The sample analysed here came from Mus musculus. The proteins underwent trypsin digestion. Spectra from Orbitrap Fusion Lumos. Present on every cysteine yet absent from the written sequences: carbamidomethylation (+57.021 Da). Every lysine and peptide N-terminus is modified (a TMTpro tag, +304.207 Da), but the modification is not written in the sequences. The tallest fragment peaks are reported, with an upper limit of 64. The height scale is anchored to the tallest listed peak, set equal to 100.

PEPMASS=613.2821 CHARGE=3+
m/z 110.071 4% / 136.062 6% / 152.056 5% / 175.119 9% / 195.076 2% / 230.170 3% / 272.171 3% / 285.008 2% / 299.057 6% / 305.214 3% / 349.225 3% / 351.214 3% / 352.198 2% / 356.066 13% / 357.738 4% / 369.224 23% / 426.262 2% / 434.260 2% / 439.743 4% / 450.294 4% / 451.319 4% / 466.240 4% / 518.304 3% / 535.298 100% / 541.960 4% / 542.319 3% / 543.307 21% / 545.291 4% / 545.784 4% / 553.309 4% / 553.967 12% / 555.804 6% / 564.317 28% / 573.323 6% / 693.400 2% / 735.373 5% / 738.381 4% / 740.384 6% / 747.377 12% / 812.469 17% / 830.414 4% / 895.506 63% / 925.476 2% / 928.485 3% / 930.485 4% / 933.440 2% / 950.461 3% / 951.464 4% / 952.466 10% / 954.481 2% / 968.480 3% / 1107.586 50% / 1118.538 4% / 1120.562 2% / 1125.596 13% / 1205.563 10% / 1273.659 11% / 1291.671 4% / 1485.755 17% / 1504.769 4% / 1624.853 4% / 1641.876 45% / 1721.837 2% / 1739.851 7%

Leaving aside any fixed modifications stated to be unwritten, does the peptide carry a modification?
Yes, list phosphorylation on T5 and phosphorylation on S9.

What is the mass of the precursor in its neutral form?
Subtract 1.00728 from the m/z and multiply the result by 3: 1836.824 Da.

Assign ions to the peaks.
{"y1": 175.119, "y2": 272.171, "y3": 369.224, "b3^2": 349.225, "b4": 812.469, "b7": 1205.563, "y3-H2O": 351.214, "y3-NH3": 352.198, "y5-H3PO4": 535.298, "y7-H3PO4": 747.377, "b5-H3PO4": 895.506, "b7-H3PO4": 1107.586, "imm(H)": 110.071, "cleaved tag": 305.214}

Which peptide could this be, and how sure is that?
1. VRHDT[Phospho]PDPS[Phospho]PPR [0.99]

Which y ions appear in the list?
y1, y2 and y3.